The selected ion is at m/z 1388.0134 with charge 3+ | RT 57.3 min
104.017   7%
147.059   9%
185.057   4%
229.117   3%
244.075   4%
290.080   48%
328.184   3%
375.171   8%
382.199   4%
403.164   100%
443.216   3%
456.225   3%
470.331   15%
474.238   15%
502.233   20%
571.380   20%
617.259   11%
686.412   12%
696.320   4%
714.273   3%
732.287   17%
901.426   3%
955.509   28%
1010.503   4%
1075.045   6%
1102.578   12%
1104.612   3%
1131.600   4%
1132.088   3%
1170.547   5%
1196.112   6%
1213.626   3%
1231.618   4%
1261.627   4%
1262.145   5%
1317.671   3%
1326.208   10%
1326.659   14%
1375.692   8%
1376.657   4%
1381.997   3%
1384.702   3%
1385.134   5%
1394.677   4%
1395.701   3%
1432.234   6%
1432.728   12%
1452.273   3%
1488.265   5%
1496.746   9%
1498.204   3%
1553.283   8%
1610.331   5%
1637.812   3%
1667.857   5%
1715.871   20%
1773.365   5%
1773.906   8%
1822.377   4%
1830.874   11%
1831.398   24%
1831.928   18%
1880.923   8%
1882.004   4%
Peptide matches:
  C[+71.0371]DLVDDPDLLELVEMEIRELLNEYEFPGDDTPIIK, probability 70%
Precursor neutral mass: 4161.018 Da
Assignments: 470.33: y4; 571.38: y5; 686.41: y6; 955.51: y9; 1102.58: y10; 1231.62: y11; 1394.68: y12; 1075.05: y18++; 1131.60: y19++; 1196.11: y20++; 1261.63: y21++; 1375.69: y23++; 1432.23: y24++; 1496.75: y25++; 1553.28: y26++; 1715.87: y29++; 1773.37: y30++; 290.08: b2; 403.16: b3; 502.23: b4; 617.26: b5; 732.29: b6; 1170.55: b10; 1376.66: y12-H2O; 1822.38: y31-NH3++; 714.27: b6-H2O; 147.06: a1; 375.17: a3; 474.24: a4; 1382.00: p-H2O+++; 229.12: int. DL; 328.18: int. DLV; 443.22: int. DLVD; 1432.73: y24++ iso1

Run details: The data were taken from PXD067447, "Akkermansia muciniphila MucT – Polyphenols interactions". Sample source (organism): Akkermansia muciniphila ATCC BAA-835. Experimental condition: strain: MucT (ATCC BAA-835); material: cells; medium: basal medium; treatment: vehicle control; time: 21 h. The enzyme used for digestion was trypsin. Setup: Orbitrap Exploris 480, HCD.